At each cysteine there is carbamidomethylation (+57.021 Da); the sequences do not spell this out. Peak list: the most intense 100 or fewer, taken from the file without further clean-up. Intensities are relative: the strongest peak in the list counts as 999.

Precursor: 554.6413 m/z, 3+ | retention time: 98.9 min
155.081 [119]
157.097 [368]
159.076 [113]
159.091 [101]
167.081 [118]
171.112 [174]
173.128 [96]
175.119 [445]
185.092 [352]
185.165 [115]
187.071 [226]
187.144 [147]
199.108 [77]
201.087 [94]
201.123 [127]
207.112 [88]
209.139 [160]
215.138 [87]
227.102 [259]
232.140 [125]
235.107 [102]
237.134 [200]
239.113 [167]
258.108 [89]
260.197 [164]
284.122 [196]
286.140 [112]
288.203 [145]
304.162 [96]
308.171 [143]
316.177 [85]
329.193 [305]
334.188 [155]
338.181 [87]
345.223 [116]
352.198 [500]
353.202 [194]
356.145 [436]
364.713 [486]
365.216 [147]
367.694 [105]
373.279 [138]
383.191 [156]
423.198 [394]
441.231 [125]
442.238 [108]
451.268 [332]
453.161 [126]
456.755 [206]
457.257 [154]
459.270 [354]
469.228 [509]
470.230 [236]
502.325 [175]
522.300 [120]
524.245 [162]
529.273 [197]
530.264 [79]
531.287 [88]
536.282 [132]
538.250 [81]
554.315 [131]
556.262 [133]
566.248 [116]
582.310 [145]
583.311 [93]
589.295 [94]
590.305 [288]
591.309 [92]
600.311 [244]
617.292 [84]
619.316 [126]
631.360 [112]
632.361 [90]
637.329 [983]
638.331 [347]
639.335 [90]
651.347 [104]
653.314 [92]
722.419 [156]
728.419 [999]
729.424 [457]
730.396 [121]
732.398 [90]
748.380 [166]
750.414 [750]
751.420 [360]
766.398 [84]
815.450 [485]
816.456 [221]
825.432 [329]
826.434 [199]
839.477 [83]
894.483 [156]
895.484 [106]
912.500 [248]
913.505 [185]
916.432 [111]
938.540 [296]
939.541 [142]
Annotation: 187.144 (y3++); 215.138 (b2); 260.197 (y2); 286.140 (int(VAD)); 308.171 (int(HVA)); 334.188 (b3-H2O); 338.181 (int(THV)); 352.198 (b3); 353.202 (b3 iso1); 356.145 (int(PEE)); 364.713 (y6++); 365.216 (y6++ iso1); 373.279 (y3); 423.198 (int(HVAD)); 451.268 (b4); 456.755 (y8++); 457.257 (y8++ iso1); 469.228 (int(PEEL)); 470.230 (int(PEEL) iso1); 502.325 (y4); 522.300 (b5); 582.310 (int(PEELI)); 583.311 (int(PEELI) iso1); 619.316 (b6-H2O); 631.360 (y5); 632.361 (y5 iso1); 637.329 (b6); 638.331 (b6 iso1); 639.335 (b6 iso2); 653.314 (int(PSPEEL)); 722.419 (a7); 728.419 (y6); 729.424 (y6 iso1); 732.398 (b7-H2O); 750.414 (b7); 751.420 (b7 iso1); 766.398 (y14-NH3++); 815.450 (y7); 816.456 (y7 iso1); 894.483 (y8-H2O); 895.484 (y8-H2O iso1); 912.500 (y8); 913.505 (y8 iso1)
Hits: {"LTHVADLPSPEELIK": "99%"}
Error: -0.9 ppm
Intensity explained: 55%
Cleavages seen: 12 of 14
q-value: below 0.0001
Organism: Ruegeria pomeroyi
Precursor neutral mass: 1660.902 Da

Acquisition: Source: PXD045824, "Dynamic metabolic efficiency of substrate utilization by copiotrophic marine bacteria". Organisms in this study: Alteromonas macleodii and Ruegeria pomeroyi DSS-3. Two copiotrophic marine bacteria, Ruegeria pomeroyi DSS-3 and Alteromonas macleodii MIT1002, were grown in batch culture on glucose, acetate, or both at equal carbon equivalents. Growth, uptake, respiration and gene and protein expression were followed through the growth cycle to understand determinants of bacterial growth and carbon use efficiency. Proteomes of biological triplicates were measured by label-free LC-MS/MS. Experimental condition: strain: DSS-3; material: cells; medium: acetate. The proteins had been digested by trypsin. The mass spectrometer was Orbitrap Fusion.